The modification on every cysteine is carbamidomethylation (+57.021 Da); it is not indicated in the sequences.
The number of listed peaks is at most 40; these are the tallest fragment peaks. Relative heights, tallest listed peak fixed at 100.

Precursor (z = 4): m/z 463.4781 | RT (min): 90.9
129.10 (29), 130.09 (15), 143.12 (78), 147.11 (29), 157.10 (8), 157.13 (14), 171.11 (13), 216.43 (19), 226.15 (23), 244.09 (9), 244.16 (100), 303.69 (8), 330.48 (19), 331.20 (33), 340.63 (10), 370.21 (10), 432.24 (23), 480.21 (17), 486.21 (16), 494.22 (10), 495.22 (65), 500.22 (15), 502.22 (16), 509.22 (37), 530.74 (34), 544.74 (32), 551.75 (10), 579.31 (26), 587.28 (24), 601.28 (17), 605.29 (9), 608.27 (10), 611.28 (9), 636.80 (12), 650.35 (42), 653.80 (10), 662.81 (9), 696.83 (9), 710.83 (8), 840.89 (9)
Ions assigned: 147.11: y1 | 244.16: y2 | 331.20: y3 | 432.24: y4 | 579.31: y5 | 650.35: y6 | 662.81: y12++ | 840.89: y16++ | 171.11: b2 | 509.22: b10++ | 544.74: b11++ | 601.28: b12++ | 636.80: b13++ | 129.10: y1-H2O | 130.09: y1-NH3 | 226.15: y2-H2O | 157.10: y3-H2O++ | 653.80: y12-H2O++ | 500.22: b10-H2O++ | 143.12: a2 | 244.09: internal-GDA
Proposed peptides:
1. AVGDALDLSHALAFTSPK, carrying a calcium ion in place of two protons (+37.947 Da) at an undetermined site [90%]
Protein: L-lactate dehydrogenase (ldh, P26283) | Organism: Streptococcus mutans

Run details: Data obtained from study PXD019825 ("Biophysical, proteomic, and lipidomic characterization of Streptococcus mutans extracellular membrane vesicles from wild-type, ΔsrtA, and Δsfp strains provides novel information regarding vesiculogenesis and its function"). The sample comes from Streptococcus mutans serotype C. Conditions of this sample: material: cytoplasmic membrane; medium: Terleckyj defined medium; genotype: wild type. Protease used: trypsin. The instrument used was Q Exactive HF.